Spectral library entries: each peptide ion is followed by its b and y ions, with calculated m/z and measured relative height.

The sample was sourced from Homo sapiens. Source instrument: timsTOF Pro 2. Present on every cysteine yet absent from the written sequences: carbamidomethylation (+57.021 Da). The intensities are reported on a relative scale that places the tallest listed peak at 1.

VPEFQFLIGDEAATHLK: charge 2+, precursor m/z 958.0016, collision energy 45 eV
260.197, 0.42 y2
326.171, 0.59 b3
397.256, 0.80 y3
473.239, 0.84 b4
498.303, 0.84 y4
569.341, 0.17 y5
601.298, 0.84 b5
640.378, 0.45 y6
748.366, 0.99 b6
769.420, 0.29 y7
861.451, 0.17 b7
884.447, 0.14 y8
941.469, 0.78 y9
974.535, 0.16 b8
1054.553, 1.00 y10
1167.637, 0.16 y11

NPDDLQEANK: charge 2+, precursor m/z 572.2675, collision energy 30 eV
212.103, 0.46 b2
261.156, 0.41 y2
327.130, 0.08 b3
332.193, 0.57 y3
442.157, 0.08 b4
461.235, 0.43 y4
555.241, 1.00 b5
589.294, 0.58 y5
702.378, 0.25 y6
812.342, 0.20 b7
817.405, 0.28 y7
932.432, 0.54 y8
997.422, 0.17 b9
1029.485, 0.21 y9

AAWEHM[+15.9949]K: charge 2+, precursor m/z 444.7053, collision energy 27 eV
294.148, 0.37 y2
431.207, 1.00 y3
560.250, 0.70 y4
595.262, 0.15 b5
742.298, 0.07 b6
746.329, 0.31 y5
817.366, 0.47 y6

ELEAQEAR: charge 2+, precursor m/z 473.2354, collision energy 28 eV
243.134, 0.30 b2
246.156, 0.46 y2
375.199, 0.26 y3
503.257, 0.42 y4
574.294, 1.00 y5
703.337, 0.56 y6
816.421, 0.07 y7

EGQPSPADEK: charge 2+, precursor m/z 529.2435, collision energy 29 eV
276.155, 0.08 y2
315.130, 0.13 b3
391.182, 0.09 y3
462.219, 0.12 y4
499.215, 0.07 b5
559.272, 0.37 y5
596.267, 0.02 b6
646.304, 0.26 y6
667.305, 0.05 b7
743.357, 1.00 y7
782.332, 0.05 b8
871.416, 0.09 y8
928.437, 0.02 y9

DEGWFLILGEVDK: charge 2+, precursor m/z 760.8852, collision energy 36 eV
245.077, 0.36 b2
262.140, 0.62 y2
302.098, 0.87 b3
361.208, 0.25 y3
488.178, 0.77 b4
490.251, 0.29 y4
547.272, 0.87 y5
635.246, 0.60 b5
660.356, 0.87 y6
748.330, 0.07 b6
773.440, 1.00 y7
861.414, 0.08 b7
886.524, 0.99 y8
974.498, 0.17 b8
1033.593, 0.46 y9
1276.694, 0.07 y11

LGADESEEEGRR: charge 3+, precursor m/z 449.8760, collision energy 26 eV
323.667, 0.09 y5++
357.177, 0.19 b4
388.242, 0.11 y3
431.704, 0.16 y7++
496.226, 0.19 y8++
517.284, 0.06 y4
553.739, 0.30 y9++
589.258, 0.15 y10++
617.768, 1.00 y11++
646.327, 0.03 y5
862.401, 0.05 y7

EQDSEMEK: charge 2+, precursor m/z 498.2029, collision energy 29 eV
258.108, 0.06 b2
276.155, 0.11 y2
373.135, 0.06 b3
407.196, 1.00 y3
460.167, 0.07 b4
536.238, 0.37 y4
589.210, 0.04 b5
623.271, 0.65 y5
720.250, 0.07 b6
738.297, 1.00 y6
849.293, 0.07 b7
866.356, 0.09 y7